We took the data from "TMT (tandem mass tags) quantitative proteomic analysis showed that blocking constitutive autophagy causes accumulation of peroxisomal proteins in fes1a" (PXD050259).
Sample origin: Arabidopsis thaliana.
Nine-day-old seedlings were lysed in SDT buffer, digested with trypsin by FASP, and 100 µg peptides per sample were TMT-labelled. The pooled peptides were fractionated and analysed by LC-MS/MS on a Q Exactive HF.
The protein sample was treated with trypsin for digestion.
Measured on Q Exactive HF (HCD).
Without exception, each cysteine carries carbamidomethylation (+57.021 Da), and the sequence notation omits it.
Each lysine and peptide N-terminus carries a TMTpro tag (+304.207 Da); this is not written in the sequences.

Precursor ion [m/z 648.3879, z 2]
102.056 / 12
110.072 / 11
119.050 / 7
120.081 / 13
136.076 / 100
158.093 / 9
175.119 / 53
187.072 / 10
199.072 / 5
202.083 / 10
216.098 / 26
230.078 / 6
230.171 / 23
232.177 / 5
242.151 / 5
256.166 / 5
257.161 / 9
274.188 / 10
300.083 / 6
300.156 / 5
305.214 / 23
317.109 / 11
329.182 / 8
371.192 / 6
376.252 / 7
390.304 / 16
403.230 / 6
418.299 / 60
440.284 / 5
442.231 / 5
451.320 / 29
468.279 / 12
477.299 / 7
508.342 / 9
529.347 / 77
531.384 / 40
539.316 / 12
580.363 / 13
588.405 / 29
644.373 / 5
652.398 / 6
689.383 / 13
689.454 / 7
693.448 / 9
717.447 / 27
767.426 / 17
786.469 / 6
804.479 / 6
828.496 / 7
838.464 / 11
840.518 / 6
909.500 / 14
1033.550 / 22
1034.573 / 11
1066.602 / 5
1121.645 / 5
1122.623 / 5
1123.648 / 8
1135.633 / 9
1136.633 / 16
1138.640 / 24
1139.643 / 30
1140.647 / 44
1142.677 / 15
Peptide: YAIDAAIVR
Conf.: more likely than not
Alternative assignments: YAIDAALVR, less likely
The sequence fits with Ile and with Leu.
Precursor neutral mass: 1294.761 Da
Ions assigned, assuming the first: 175.119 = y1 +R, 274.188 = y2 +V, 529.347 = y5 +AAI, 644.373 = y6 +D, 828.496 = y8 +AI, 468.279 = b1 +Y, 539.316 = b2 +A, 652.398 = b3 +I, 767.426 = b4 +D, 838.464 = b5 +A, 909.500 = b6 +A, 1121.645 = b8 +IV, 158.093 = y1-NH3, 257.161 = y2-NH3, 440.284 = a1, 256.166 = internal AAI, 300.156 = internal AID, 371.192 = internal AIDA, 136.076 = immonium Y, 305.214 = intact tag